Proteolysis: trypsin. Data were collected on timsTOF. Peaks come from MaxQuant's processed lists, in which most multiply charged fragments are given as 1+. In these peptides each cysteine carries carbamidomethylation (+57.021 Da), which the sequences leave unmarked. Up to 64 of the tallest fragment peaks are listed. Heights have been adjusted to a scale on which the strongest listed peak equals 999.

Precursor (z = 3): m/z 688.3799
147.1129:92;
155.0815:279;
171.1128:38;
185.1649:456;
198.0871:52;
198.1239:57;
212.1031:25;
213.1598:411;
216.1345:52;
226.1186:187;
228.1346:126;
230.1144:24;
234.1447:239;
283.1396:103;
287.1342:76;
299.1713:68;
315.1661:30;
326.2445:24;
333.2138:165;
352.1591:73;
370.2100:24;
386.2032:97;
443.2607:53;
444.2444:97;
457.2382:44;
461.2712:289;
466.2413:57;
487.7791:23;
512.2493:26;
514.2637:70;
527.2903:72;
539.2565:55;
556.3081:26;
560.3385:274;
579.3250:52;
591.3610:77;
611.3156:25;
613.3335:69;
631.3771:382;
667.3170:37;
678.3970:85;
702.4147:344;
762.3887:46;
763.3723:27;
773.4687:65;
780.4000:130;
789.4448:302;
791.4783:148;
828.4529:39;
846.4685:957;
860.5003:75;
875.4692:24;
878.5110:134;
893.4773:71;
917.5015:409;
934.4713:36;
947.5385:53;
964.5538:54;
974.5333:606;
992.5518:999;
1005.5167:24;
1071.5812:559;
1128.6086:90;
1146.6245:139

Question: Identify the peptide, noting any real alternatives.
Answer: VLLGAHSLSNPGAGSAAVQVSK
Match probability: 0.99

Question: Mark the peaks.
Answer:
147.11,y1+
234.14,y2+
333.21,y3+
461.27,y4+
560.34,y5+
631.38,y6+
702.41,y7+
789.44,y8+
846.47,y9+
917.50,y10+
974.53,y11+
1071.58,y12+
213.16,b2+
326.24,b3+
591.36,b6+
678.40,b7+
791.48,b8+
878.51,b9+
992.55,b10+
1146.62,b12+
216.13,y2-H2O+
443.26,y4-H2O+
444.24,y4-NH3+
828.45,y9-H2O+
527.29,y12-H2O++
773.47,b8-H2O+
860.50,b9-H2O+
487.78,b10-H2O++
1128.61,b12-H2O+
185.16,a2+
964.55,a10+
155.08,internal PG
171.11,internal LG
212.10,internal NP
226.12,internal PGA
228.13,internal VQ
230.11,internal SAA
283.14,internal PGAG
287.13,internal AGSA
299.17,internal AVQ
315.17,internal LSN
370.21,internal AAVQ